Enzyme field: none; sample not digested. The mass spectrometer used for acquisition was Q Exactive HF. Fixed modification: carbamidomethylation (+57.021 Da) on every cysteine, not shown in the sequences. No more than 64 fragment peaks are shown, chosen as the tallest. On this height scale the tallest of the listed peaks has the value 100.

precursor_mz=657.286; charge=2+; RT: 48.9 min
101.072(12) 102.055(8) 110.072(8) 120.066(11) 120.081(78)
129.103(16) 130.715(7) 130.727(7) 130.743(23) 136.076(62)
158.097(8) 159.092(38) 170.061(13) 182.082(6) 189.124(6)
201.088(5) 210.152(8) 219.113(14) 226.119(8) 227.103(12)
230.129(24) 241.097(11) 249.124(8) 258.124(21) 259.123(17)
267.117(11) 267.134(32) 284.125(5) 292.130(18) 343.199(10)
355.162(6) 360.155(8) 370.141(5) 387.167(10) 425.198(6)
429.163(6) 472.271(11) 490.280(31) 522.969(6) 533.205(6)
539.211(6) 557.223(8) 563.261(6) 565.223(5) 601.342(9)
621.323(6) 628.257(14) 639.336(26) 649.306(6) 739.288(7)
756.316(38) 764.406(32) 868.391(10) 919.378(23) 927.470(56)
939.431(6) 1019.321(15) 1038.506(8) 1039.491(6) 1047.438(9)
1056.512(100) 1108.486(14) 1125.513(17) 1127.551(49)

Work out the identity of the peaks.
120.066 → y1
267.134 → y2
226.119 → b3
355.162 → b4
557.223 → b6
628.257 → b7
756.316 → b8
919.378 → b9
1047.438 → b10
102.055 → y1-H2O
249.124 → y2-H2O
539.211 → b6-H2O
739.288 → b8-NH3
101.072 → a2
284.125 → GPE internal
429.163 → PESD internal
120.081 → Imm-F
136.076 → Imm-Y

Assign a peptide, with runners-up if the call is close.
AGPESDAQYQFT [99%]

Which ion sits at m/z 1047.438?
Assignment for m/z 1047.438: b10, i.e. the first 10 residues (AGPESDAQYQ), charge 1+.

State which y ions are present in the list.
y1 and y2.

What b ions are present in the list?
b3, b4, b6, b7, b8, b9 and b10.

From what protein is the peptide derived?
ATP synthase F(0) complex subunit k, mitochondrial (ATP5MK, Q96IX5), residues 2 to 13.